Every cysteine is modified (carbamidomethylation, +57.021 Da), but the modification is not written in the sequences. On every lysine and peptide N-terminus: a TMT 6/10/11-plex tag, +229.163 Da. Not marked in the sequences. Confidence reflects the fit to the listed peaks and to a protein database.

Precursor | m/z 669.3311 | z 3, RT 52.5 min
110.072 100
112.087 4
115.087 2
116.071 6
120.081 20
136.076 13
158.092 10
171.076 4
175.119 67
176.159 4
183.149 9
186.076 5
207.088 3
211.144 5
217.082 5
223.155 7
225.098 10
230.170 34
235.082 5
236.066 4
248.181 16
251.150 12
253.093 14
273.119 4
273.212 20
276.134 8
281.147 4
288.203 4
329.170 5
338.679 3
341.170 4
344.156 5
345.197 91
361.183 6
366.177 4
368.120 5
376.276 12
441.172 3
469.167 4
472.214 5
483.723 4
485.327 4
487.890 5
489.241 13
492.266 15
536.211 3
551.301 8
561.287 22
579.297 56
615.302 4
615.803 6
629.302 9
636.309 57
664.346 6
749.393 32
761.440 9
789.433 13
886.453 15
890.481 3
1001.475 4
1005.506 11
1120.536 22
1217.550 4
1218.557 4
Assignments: 175.119 (y1 +R); 361.183 (y3 +AD); 489.241 (y4 +Q); 636.309 (y5 +F); 749.393 (y6 +L); 886.453 (y7 +H); 1001.475 (y8 +D); 1217.550 (y10 +TD); 345.197 (b1 +N[+0.9840]); 492.266 (b2 +F); 579.297 (b3 +S); 789.433 (b5 +PL); 890.481 (b6 +T); 1005.506 (b7 +D); 1120.536 (b8 +D); 629.302 (b9^2+ +H); 158.092 (y1-NH3); 273.119 (y2-NH3); 344.156 (y3-NH3); 472.214 (y4-NH3); 561.287 (b3-H2O); 551.301 (a3); 761.440 (a5); 183.149 (int PL-CO); 211.144 (int PL); 217.082 (int TD); 223.155 (int HL-CO); 225.098 (int DH-CO); 251.150 (int HL); 253.093 (int DH); 276.134 (int FQ); 366.177 (int DHL); 368.120 (int DDH); 469.167 (int TDDH); 110.072 (imm H); 112.087 (imm R-NH3); 120.081 (imm F); 230.170 (tag ion); 1218.557 (y10 isotope)
Candidate peptides:
1) N[+0.9840]FSPLTDDHLFQADR (prob. 0.99)
Modifications: deamidation on N1
Calculated mass: 2004.9744 Da
Mass error: -1.5 ppm
Share of listed intensity explained: 83%
Bonds covered: 12 of 14
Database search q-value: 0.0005
Protein: Protein phosphatase 1 regulatory subunit 3A (Ppp1r3a, Q99MR9)
Protein positions: 597-611
Organism: Mus musculus
Residues whose order the peaks leave open: P4-L5, A13-D14

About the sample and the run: The sample comes from Mus musculus. Recorded for this sample: strain: C57BL/6 background; material: tibialis anterior muscle; health: mixed: healthy and Duchenne muscular dystrophy models; time: 16 weeks of age; multiplexed genotypes: wild type, mdx, mdx52 (3 mice each); fraction: IEF fraction 08. Digested with trypsin. Note that the data were acquired on Q Exactive with HCD fragmentation.